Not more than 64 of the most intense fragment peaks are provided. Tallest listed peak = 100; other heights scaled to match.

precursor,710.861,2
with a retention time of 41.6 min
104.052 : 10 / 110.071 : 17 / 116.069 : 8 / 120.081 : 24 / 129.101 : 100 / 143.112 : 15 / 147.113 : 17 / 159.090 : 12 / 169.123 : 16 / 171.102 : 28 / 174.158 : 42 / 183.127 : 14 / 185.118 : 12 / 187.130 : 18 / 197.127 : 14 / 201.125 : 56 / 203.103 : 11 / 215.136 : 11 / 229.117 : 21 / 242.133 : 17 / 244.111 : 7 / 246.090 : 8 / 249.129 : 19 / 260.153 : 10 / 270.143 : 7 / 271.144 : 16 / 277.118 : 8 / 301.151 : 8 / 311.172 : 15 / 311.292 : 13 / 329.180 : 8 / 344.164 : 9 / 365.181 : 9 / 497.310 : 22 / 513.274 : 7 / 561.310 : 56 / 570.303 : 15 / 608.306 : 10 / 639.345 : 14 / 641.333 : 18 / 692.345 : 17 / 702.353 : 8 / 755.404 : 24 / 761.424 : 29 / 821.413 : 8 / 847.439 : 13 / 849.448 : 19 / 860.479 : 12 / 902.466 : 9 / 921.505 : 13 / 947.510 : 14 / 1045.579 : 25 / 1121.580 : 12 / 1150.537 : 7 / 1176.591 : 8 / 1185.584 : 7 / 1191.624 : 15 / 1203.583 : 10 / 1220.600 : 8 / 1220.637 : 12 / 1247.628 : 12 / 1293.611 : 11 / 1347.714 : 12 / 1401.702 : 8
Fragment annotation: {"104.052": "Imm-M", "129.101": "y1-H2O", "147.113": "y1", "201.125": "a2", "229.117": "b2", "301.151": "int NSV", "329.180": "y6-NH3 2+", "344.164": "int PVM(ox)", "365.181": "y3", "497.310": "y5-CH4SO", "561.310": "y5", "702.353": "precursor-NH3 2+", "761.424": "y7", "860.479": "y8", "947.510": "y9", "1185.584": "b11-H2O", "1203.583": "b11"}
Proposed peptide: DIMNSVSIPVM(ox)AK (confidence 0.99)
Modified residues: oxidation on M11
Formula: C60H105N15O20S2
Theoretical neutral mass: 1419.7102 Da
Explained intensity: 38%
Precursor neutral mass: 1419.707 Da
Residues the ladder does not order: D1-I2, M3-N4, S7-I8, P9-V10

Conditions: The proteins were cleaved with trypsin.